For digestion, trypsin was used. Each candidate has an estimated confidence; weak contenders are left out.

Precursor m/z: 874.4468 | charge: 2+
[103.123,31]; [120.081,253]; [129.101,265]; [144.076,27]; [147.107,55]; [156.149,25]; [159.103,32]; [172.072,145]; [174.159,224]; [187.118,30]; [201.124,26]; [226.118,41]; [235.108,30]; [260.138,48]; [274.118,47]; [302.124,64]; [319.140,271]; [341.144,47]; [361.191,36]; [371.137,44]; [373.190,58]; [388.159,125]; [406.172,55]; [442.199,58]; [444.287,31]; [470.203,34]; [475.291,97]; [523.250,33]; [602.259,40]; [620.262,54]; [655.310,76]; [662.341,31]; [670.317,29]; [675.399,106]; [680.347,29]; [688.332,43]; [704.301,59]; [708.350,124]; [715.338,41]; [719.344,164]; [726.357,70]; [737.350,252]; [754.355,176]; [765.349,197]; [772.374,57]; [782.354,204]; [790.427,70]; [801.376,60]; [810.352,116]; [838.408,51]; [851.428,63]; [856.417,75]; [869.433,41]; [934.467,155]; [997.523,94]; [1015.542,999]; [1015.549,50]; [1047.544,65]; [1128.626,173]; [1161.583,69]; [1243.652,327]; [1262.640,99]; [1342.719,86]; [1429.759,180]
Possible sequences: {"NGFSVDLPQDTVNTLK": "99%"}
Chemical formula: C76H122N20O27; Intensity explained: 53%; Backbone bonds with an ion: 9 of 15; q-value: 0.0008
What each peak is:
120.081	Imm-F
129.101	y1-H2O
144.076	a2
172.072	b2
201.124	internal TV
226.118	internal PQ
235.108	internal FS
319.140	b3
341.144	internal PQD
388.159	b4-H2O
406.172	b4
475.291	y4
602.259	b6-H2O
620.262	b6
675.399	y6
715.338	b7-H2O
790.427	y7
997.523	y9-H2O
1015.542	y9
1128.626	y10
1243.652	y11
1342.719	y12
1429.759	y13